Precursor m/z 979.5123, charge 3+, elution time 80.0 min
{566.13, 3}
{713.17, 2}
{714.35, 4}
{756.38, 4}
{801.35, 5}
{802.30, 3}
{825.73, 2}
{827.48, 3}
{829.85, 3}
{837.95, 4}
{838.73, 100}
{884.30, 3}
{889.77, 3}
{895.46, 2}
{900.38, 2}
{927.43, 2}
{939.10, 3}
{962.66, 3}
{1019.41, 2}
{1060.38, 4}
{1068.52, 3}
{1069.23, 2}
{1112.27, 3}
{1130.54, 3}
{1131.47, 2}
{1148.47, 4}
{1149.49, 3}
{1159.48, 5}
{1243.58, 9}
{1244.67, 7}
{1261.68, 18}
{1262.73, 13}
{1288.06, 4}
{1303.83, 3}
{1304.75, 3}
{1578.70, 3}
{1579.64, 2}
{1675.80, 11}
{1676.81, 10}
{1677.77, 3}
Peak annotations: {"714.35": "y6+", "801.35": "y7+ +S", "900.38": "y8+ +V", "1060.38": "y9+ +C[+57.0215]", "1159.48": "y10+ +V", "1578.70": "y14+", "1675.80": "y15+ +P", "838.73": "y15++", "1303.83": "y24++", "756.38": "b5+", "827.48": "b6+ +A", "884.30": "b7+ +G", "1148.47": "b9+ +YT", "1261.68": "b10+ +I", "939.10": "b16++", "1068.52": "b18++ +C[+57.0215]V", "1112.27": "b19++ +S", "1130.54": "b9-H2O+", "1243.58": "b10-H2O+", "802.30": "y7+ 13C", "1131.47": "b9-H2O+ 13C", "1149.49": "b9+ 13C", "1262.73": "b10+ 13C", "1579.64": "y14+ 13C", "1676.81": "y15+ 13C"}
Likeliest peptide: [+229.1629]-TPQTVAGYTIPPGHQVC[+57.0215]VSPTVNQR
P(correct): 99%
Mods: a TMT 6/10/11-plex tag on the N-terminus and carbamidomethylation on C17
Theoretical neutral mass: 2935.5177 Da
Precursor mass error: -0.9 ppm
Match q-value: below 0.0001
From protein: Lanosterol 14-alpha demethylase (Cyp51a1, Q8K0C4)
Location: 386-410
Taxon: Mus musculus
Measured neutral mass: 2935.515 Da
Residues the ladder does not order: P2-V5, Y8-T9, P12-Q15, P20-R25

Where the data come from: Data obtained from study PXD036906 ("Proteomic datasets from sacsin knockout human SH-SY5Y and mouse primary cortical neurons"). The sample is from Mus musculus. Digested with trypsin. Fragmentation: CID. Fragment m/z values are accurate only to about 0.5.